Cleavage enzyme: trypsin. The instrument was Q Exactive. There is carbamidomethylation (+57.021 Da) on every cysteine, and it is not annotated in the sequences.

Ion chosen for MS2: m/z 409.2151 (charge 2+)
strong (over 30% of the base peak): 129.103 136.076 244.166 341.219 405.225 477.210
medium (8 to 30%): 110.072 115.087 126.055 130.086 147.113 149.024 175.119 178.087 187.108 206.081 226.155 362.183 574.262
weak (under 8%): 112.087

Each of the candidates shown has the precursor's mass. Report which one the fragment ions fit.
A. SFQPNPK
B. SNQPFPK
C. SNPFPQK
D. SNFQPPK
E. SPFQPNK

D, which is SNFQPPK. b and y ion matches: 3 for A, 3 for B, 1 for C, 5 for D and 1 for E.

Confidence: 0.85
Peak identities: 477.210 is b4; 244.166 is y2; 341.219 is y3; 129.103 is y1-H2O; 147.113 is y1; 226.155 is y2-H2O; 574.262 is b5; 130.086 is y1-NH3